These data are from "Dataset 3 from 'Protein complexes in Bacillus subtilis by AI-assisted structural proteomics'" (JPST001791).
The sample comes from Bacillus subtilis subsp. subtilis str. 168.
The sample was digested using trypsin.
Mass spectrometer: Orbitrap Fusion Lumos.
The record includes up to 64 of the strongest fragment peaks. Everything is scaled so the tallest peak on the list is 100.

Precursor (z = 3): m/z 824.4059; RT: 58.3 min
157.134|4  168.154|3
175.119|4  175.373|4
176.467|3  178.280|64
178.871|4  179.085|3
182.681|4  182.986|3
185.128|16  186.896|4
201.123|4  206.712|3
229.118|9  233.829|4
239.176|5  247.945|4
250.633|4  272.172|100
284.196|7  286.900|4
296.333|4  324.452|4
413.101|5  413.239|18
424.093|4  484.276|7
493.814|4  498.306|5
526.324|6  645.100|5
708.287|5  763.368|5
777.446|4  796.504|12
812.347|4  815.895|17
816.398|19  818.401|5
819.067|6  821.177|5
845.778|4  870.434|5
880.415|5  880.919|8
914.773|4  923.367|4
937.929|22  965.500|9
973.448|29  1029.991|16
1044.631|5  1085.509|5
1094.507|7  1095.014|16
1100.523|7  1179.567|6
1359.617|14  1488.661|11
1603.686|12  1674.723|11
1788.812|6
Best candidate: IAVELADEPIFTSDNPRSEDPR - 99%
Mods: none; Calculated monoisotopic mass: 2470.1976 Da; Matched intensity: 53%; Cleavages seen: 10 of 21; Source protein: UDP-N-acetylmuramoyl-L-alanyl-D-glutamate--2,6-diaminopimelate ligase (murE, Q03523); Position in protein: 395-416; Organism: Bacillus subtilis; Neutral mass: 2470.196 Da
Ion assignments: 272.172 y_2 | 973.448 y_17++ | 937.929 y_16++ | 816.398 y_14++ M+1 | 413.239 b_4 | 815.895 y_14++ | 1029.991 y_18++ | 1095.014 y_19++ M+1 | 185.128 b_2 | 229.118 internal VE | 880.919 y_15++ M+1 | 284.196 b_3 | 1094.507 y_19++ | 1100.523 b_20++ | 526.324 b_5 | 1179.567 y_21++ | 880.415 y_15++ | 818.401 precursor-H2O+++ | 157.134 a_2 | 201.123 internal VE-CO | 175.119 y_1